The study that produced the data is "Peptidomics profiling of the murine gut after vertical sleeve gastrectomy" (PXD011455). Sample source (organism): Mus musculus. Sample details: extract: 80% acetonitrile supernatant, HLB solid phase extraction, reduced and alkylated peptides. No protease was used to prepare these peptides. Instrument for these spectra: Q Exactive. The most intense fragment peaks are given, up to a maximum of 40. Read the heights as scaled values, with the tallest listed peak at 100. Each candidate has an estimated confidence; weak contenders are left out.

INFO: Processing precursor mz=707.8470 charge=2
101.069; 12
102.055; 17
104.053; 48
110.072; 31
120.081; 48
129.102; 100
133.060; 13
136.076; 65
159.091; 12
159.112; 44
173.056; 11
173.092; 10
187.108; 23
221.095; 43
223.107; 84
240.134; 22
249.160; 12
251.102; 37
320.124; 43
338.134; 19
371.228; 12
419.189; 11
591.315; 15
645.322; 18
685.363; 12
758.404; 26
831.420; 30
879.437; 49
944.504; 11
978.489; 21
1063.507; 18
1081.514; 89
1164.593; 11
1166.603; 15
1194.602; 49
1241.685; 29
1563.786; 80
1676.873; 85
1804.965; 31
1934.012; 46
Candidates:
- SYSVSNSVKEIMA: high, 99%
Mods: none
Formula: C60H99N15O22S
Matched intensity: 49%
Backbone bonds with an ion: 6 of 12
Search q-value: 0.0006
Residues the ladder does not order: S1-Y2, S5-V8, K9-E10, M12-A13
Ions assigned: 221.095: y2, 591.315: y5, 978.489: y9, 1164.593: y11, 251.102: b2, 338.134: b3, 1081.514: b10, 1194.602: b11, 320.124: b3-18, 419.189: b4-18, 1063.507: b10-18, 223.107: a2, 1166.603: a11, 159.112: internal SV-28, 187.108: internal SV, 371.228: internal KEI, 102.055: imm. E, 104.053: imm. M, 136.076: imm. Y